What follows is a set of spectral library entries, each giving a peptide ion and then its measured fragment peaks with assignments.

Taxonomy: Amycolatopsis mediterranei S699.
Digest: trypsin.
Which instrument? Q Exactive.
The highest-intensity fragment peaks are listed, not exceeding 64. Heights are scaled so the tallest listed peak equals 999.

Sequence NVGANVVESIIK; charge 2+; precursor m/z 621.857
mass_to_charge: 86.096; intensity: 226; assignment: imm L/I,
mass_to_charge: 88.039; intensity: 40,
mass_to_charge: 127.086; intensity: 70,
mass_to_charge: 141.102; intensity: 61,
mass_to_charge: 147.113; intensity: 46; assignment: y1,
mass_to_charge: 169.096; intensity: 140,
mass_to_charge: 178.052; intensity: 220,
mass_to_charge: 186.123; intensity: 999; assignment: a2,
mass_to_charge: 208.486; intensity: 70,
mass_to_charge: 208.509; intensity: 108,
mass_to_charge: 210.024; intensity: 151,
mass_to_charge: 214.119; intensity: 284; assignment: b2,
mass_to_charge: 253.092; intensity: 47,
mass_to_charge: 271.139; intensity: 63; assignment: b3,
mass_to_charge: 288.202; intensity: 46,
mass_to_charge: 460.311; intensity: 71; assignment: y4,
mass_to_charge: 589.351; intensity: 47; assignment: y5,
mass_to_charge: 688.419; intensity: 170; assignment: y6,
mass_to_charge: 901.529; intensity: 60; assignment: y8,
mass_to_charge: 990.560; intensity: 52,
mass_to_charge: 1029.590; intensity: 474; assignment: y10,
mass_to_charge: 1030.579; intensity: 263
How sure: very strong, 99%

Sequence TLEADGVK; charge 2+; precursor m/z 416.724
mass_to_charge: 70.066; intensity: 42,
mass_to_charge: 72.081; intensity: 97; assignment: imm V,
mass_to_charge: 74.061; intensity: 168; assignment: a1,
mass_to_charge: 84.045; intensity: 40; assignment: imm E-H2O,
mass_to_charge: 84.081; intensity: 48; assignment: imm K-NH3,
mass_to_charge: 86.097; intensity: 240; assignment: imm L/I,
mass_to_charge: 101.071; intensity: 126,
mass_to_charge: 129.103; intensity: 51; assignment: y1-H2O,
mass_to_charge: 143.118; intensity: 28,
mass_to_charge: 147.113; intensity: 85; assignment: y1,
mass_to_charge: 154.086; intensity: 205,
mass_to_charge: 172.096; intensity: 113,
mass_to_charge: 175.119; intensity: 147,
mass_to_charge: 187.144; intensity: 999; assignment: a2,
mass_to_charge: 197.128; intensity: 163; assignment: b2-H2O,
mass_to_charge: 208.519; intensity: 40,
mass_to_charge: 208.543; intensity: 119,
mass_to_charge: 215.139; intensity: 197; assignment: b2,
mass_to_charge: 242.660; intensity: 93,
mass_to_charge: 270.180; intensity: 34,
mass_to_charge: 288.192; intensity: 145,
mass_to_charge: 303.203; intensity: 145; assignment: y3,
mass_to_charge: 303.650; intensity: 38,
mass_to_charge: 373.134; intensity: 29; assignment: internal EADG,
mass_to_charge: 400.230; intensity: 39,
mass_to_charge: 489.265; intensity: 116; assignment: y5,
mass_to_charge: 575.371; intensity: 29,
mass_to_charge: 600.297; intensity: 52; assignment: y6-H2O,
mass_to_charge: 618.310; intensity: 298; assignment: y6,
mass_to_charge: 731.390; intensity: 38; assignment: y7
How sure: very strong, 99%

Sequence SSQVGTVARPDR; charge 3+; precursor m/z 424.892
mass_to_charge: 101.071; intensity: 516; assignment: imm Q,
mass_to_charge: 102.055; intensity: 177,
mass_to_charge: 104.016; intensity: 92,
mass_to_charge: 105.066; intensity: 114,
mass_to_charge: 110.072; intensity: 110,
mass_to_charge: 129.066; intensity: 210,
mass_to_charge: 129.102; intensity: 952,
mass_to_charge: 130.086; intensity: 69,
mass_to_charge: 132.011; intensity: 76,
mass_to_charge: 136.076; intensity: 104,
mass_to_charge: 145.097; intensity: 96,
mass_to_charge: 147.076; intensity: 374; assignment: a2,
mass_to_charge: 147.113; intensity: 144,
mass_to_charge: 154.086; intensity: 61,
mass_to_charge: 157.060; intensity: 112; assignment: b2-H2O,
mass_to_charge: 169.097; intensity: 74,
mass_to_charge: 169.133; intensity: 67,
mass_to_charge: 173.092; intensity: 81,
mass_to_charge: 175.071; intensity: 232; assignment: b2,
mass_to_charge: 175.119; intensity: 517; assignment: y1,
mass_to_charge: 183.113; intensity: 159,
mass_to_charge: 187.107; intensity: 157,
mass_to_charge: 187.144; intensity: 60,
mass_to_charge: 197.128; intensity: 79,
mass_to_charge: 200.139; intensity: 74,
mass_to_charge: 203.066; intensity: 60,
mass_to_charge: 207.986; intensity: 90,
mass_to_charge: 216.098; intensity: 110; assignment: internal SQ,
mass_to_charge: 226.155; intensity: 125,
mass_to_charge: 240.134; intensity: 60,
mass_to_charge: 285.120; intensity: 81; assignment: b3-H2O,
mass_to_charge: 290.676; intensity: 151,
mass_to_charge: 339.202; intensity: 861,
mass_to_charge: 357.205; intensity: 124; assignment: y6²⁺,
mass_to_charge: 360.867; intensity: 198,
mass_to_charge: 367.194; intensity: 68,
mass_to_charge: 376.150; intensity: 155,
mass_to_charge: 387.198; intensity: 107; assignment: y3,
mass_to_charge: 407.730; intensity: 79; assignment: y7²⁺,
mass_to_charge: 412.252; intensity: 76,
mass_to_charge: 416.205; intensity: 69,
mass_to_charge: 427.232; intensity: 70; assignment: y8-H2O²⁺,
mass_to_charge: 436.240; intensity: 999; assignment: y8²⁺,
mass_to_charge: 447.225; intensity: 59,
mass_to_charge: 475.220; intensity: 60,
mass_to_charge: 485.774; intensity: 973; assignment: y9²⁺,
mass_to_charge: 491.296; intensity: 120,
mass_to_charge: 526.274; intensity: 62; assignment: y4-NH3,
mass_to_charge: 530.276; intensity: 59,
mass_to_charge: 540.797; intensity: 76; assignment: y10-H2O²⁺,
mass_to_charge: 541.291; intensity: 420; assignment: y10-NH3²⁺,
mass_to_charge: 549.803; intensity: 474; assignment: y10²⁺,
mass_to_charge: 580.355; intensity: 187,
mass_to_charge: 580.801; intensity: 70,
mass_to_charge: 585.373; intensity: 62,
mass_to_charge: 593.317; intensity: 84; assignment: y11²⁺,
mass_to_charge: 597.310; intensity: 114; assignment: y5-NH3,
mass_to_charge: 621.323; intensity: 450,
mass_to_charge: 646.348; intensity: 65,
mass_to_charge: 677.401; intensity: 161,
mass_to_charge: 697.362; intensity: 97,
mass_to_charge: 785.447; intensity: 75,
mass_to_charge: 796.430; intensity: 89,
mass_to_charge: 854.444; intensity: 71; assignment: y8-NH3
How sure: very strong, 99%

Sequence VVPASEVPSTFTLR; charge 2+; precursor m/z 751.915
mass_to_charge: 120.081; intensity: 64; assignment: imm F,
mass_to_charge: 129.102; intensity: 27,
mass_to_charge: 141.101; intensity: 127; assignment: internal PA-CO,
mass_to_charge: 159.077; intensity: 19; assignment: internal AS,
mass_to_charge: 169.097; intensity: 156; assignment: internal PA,
mass_to_charge: 171.149; intensity: 118; assignment: a2,
mass_to_charge: 175.119; intensity: 75; assignment: y1,
mass_to_charge: 178.053; intensity: 40,
mass_to_charge: 185.073; intensity: 20,
mass_to_charge: 185.164; intensity: 21,
mass_to_charge: 197.128; intensity: 27; assignment: internal VP,
mass_to_charge: 199.144; intensity: 22; assignment: b2,
mass_to_charge: 210.025; intensity: 36,
mass_to_charge: 228.135; intensity: 28,
mass_to_charge: 256.129; intensity: 97; assignment: internal PAS,
mass_to_charge: 316.150; intensity: 31; assignment: internal SEV,
mass_to_charge: 367.161; intensity: 70,
mass_to_charge: 385.171; intensity: 294; assignment: internal PASE,
mass_to_charge: 406.252; intensity: 29,
mass_to_charge: 456.243; intensity: 88,
mass_to_charge: 466.233; intensity: 34,
mass_to_charge: 484.237; intensity: 219; assignment: internal PASEV,
mass_to_charge: 583.309; intensity: 22; assignment: b6,
mass_to_charge: 643.844; intensity: 25; assignment: y12-H2O²⁺,
mass_to_charge: 652.847; intensity: 124; assignment: y12²⁺,
mass_to_charge: 700.435; intensity: 28,
mass_to_charge: 771.470; intensity: 33,
mass_to_charge: 804.424; intensity: 25; assignment: y7-NH3,
mass_to_charge: 821.450; intensity: 999; assignment: y7,
mass_to_charge: 821.627; intensity: 32,
mass_to_charge: 885.517; intensity: 29,
mass_to_charge: 886.503; intensity: 140,
mass_to_charge: 920.512; intensity: 181; assignment: y8,
mass_to_charge: 985.554; intensity: 37,
mass_to_charge: 1049.560; intensity: 77; assignment: y9,
mass_to_charge: 1053.611; intensity: 24,
mass_to_charge: 1136.589; intensity: 236; assignment: y10,
mass_to_charge: 1207.623; intensity: 107; assignment: y11,
mass_to_charge: 1304.670; intensity: 181; assignment: y12
How sure: very strong, 99%

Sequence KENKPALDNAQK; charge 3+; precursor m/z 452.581
mass_to_charge: 110.071; intensity: 275,
mass_to_charge: 129.102; intensity: 999; assignment: y1-H2O,
mass_to_charge: 130.086; intensity: 134; assignment: y1-NH3,
mass_to_charge: 147.113; intensity: 120; assignment: y1,
mass_to_charge: 208.456; intensity: 371,
mass_to_charge: 226.118; intensity: 103,
mass_to_charge: 240.133; intensity: 86; assignment: b2-H2O,
mass_to_charge: 446.905; intensity: 144; assignment: precursor-NH3³⁺,
mass_to_charge: 460.082; intensity: 85,
mass_to_charge: 460.249; intensity: 105; assignment: y4,
mass_to_charge: 532.774; intensity: 102; assignment: b10-NH3²⁺,
mass_to_charge: 575.276; intensity: 356; assignment: y5,
mass_to_charge: 606.312; intensity: 92,
mass_to_charge: 688.361; intensity: 99; assignment: y6,
mass_to_charge: 759.395; intensity: 126; assignment: y7,
mass_to_charge: 856.451; intensity: 437; assignment: y8
How sure: very strong, 99%